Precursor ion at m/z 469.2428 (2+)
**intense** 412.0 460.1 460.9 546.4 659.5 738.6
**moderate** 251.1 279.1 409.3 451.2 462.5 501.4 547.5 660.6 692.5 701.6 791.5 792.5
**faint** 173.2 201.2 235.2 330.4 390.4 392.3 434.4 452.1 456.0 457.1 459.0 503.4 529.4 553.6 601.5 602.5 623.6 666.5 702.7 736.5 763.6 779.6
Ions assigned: y3+ = 409.3; y4+ = 546.4; y5+ = 659.5; y5++ = 330.4; y6++ = 412.0; b2+ = 279.1; b3+ = 392.3; b4+ = 529.4; b5+ = 692.5; b6+ = 791.5; a2+ = 251.1; a4+ = 501.4; a6+ = 763.6; precursor-H2O++ = 460.1; y4+ isotope = 547.5; y5+ isotope = 660.6; b6+ isotope = 792.5
ID: DYLHYVK (prob. 0.99)
Modified residues: none | Elemental formula: C45H64N10O12 | Calculated monoisotopic mass: 936.4705 Da | Precursor mass error: +0.6 ppm | Cleavages seen: 6 of 6 | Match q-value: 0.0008 | Source protein: Small ribosomal subunit protein uS17 N-terminal domain-containing protein (SELMODRAFT_268639, D8SHL8) | Neutral mass: 936.471 Da

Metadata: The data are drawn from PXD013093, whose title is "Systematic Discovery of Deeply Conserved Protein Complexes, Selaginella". Species sampled: Selaginella moellendorffii. Conditions of this sample: run type: fraction series; material: green tissue; extract: native protein extract, size exclusion chromatography; fraction: SEC fraction 04. The sample was digested using trypsin. Run on Orbitrap Fusion Lumos. Fragment masses are of low resolution, good to about 0.5 m/z.